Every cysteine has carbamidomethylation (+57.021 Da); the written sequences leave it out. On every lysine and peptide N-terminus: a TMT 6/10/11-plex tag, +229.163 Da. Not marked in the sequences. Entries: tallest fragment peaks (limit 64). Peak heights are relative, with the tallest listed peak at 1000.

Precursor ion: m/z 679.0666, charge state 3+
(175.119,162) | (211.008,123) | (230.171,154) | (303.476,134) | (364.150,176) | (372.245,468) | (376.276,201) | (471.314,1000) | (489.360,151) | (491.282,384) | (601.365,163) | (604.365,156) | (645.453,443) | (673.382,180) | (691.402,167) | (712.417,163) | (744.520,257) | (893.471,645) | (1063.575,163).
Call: FNISQSSAQVVGVLK
Match confidence: near certain
Modifications: only the fixed ones
Elemental formula: C86[13C]8H157N21[15N]2O26
Theoretical neutral mass: 2034.1879 Da
Share of listed intensity explained: 36%
Bond coverage: 7 of 14
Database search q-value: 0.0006
Protein: F-actin-capping protein subunit alpha (capza1b, Q6ZM50)
Residues: 179-193
Measured neutral mass: 2034.178 Da
Explained peaks:
230.171  intact tag
376.276  y1
489.360  y2
491.282  b2
604.365  b3
645.453  y4
691.402  b4
744.520  y5

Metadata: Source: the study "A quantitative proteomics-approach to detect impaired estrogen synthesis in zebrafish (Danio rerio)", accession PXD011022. organism=Danio rerio. Experimental condition: material: liver; time: 21 days exposure. Digestion protease: trypsin. Spectra were acquired on Q Exactive.